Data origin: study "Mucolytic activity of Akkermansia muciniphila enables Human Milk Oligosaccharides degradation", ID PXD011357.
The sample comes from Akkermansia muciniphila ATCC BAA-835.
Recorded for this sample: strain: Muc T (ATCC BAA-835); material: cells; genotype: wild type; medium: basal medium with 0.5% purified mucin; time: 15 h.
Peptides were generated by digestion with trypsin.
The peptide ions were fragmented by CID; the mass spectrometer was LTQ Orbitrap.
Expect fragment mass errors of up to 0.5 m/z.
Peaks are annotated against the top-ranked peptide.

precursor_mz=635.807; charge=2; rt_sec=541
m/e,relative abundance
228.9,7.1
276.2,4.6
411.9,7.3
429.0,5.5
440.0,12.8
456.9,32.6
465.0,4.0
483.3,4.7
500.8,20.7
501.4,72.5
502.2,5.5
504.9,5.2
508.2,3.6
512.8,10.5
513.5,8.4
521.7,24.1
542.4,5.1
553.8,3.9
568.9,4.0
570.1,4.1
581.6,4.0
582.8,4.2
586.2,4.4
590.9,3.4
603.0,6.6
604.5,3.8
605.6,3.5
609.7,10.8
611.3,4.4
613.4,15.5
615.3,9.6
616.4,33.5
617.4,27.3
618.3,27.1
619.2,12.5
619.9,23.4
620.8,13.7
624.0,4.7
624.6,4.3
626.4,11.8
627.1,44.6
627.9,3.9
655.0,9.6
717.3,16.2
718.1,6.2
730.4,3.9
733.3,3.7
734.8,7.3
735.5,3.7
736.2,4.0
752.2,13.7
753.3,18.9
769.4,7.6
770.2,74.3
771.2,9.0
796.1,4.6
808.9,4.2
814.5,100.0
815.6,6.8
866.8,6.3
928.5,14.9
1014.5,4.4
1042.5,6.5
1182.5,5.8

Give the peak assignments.
| m/z | ion |
|---|---|
| 814.5 | y7+ |
| 770.2 | b7+ |
| 501.4 | y4+ |
| 627.1 | precursor-H2O++ |
| 616.4 | y5+ |
| 456.9 | b4+ |
| 521.7 | y9++ |
| 753.3 | b7-NH3+ |
| 717.3 | y6+ |
| 928.5 | y8+ |
| 752.2 | b7-H2O+ |
| 440.0 | b4-NH3+ |
| 512.8 | y9-H2O++ |
| 655.0 | b6+ |
| 771.2 | b7+ iso1 |
| 228.9 | b2+ |
| 815.6 | y7+ iso1 |
| 1042.5 | y9+ |
| 718.1 | y6+ iso1 |
| 429.0 | a4+ |
| 483.3 | y4-H2O+ |
| 276.2 | y2+ |
| 586.2 | y10++ |

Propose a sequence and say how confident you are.
VENNPTDPQTR
Confidence: 99%
Also possible: none